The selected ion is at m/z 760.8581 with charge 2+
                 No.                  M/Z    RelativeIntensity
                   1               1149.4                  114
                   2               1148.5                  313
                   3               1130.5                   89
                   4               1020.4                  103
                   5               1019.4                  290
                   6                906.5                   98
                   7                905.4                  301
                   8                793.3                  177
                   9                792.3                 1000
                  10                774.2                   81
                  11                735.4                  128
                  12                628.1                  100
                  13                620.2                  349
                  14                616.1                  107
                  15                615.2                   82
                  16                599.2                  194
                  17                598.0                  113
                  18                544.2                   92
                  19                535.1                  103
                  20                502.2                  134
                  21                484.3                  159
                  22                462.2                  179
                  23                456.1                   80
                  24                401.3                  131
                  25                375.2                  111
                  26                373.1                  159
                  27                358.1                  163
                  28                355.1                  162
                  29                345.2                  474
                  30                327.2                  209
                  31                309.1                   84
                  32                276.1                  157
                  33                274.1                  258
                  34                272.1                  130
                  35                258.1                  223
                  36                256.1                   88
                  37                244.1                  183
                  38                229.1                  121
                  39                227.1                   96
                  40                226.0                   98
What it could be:
* TDGVENIGDGTSVEK: high
Modifications: none
Elemental formula: C61H101N17O28
Calculated monoisotopic mass: 1519.7002 Da
Explained intensity: 76%
Measured neutral mass: 1519.702 Da
Peak assignments: 256.1 = b3-H2O | 258.1 = y2-H2O | 274.1 = b3 | 276.1 = y2 | 345.2 = a4 | 355.1 = b4-H2O | 358.1 = y3-NH3 | 373.1 = b4 | 375.2 = y3 | 462.2 = y4 | 484.3 = b5-H2O | 502.2 = b5 | 599.2 = b6-NH3 | 616.1 = b6 | 620.2 = y6 | 735.4 = y7 | 792.3 = y8 | 793.3 = y8+i | 905.4 = y9 | 906.5 = y9+i | 1019.4 = y10 | 1020.4 = y10+i | 1130.5 = y11-H2O | 1148.5 = y11 | 1149.4 = y11+i

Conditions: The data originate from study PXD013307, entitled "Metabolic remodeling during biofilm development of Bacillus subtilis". The sample is from Bacillus subtilis subsp. subtilis NCIB 3610 = ATCC 6051 = DSM 10. Proteolysis: trypsin. Note that fragmentation was by HCD. Fragment masses are of low resolution, good to about 0.5 m/z.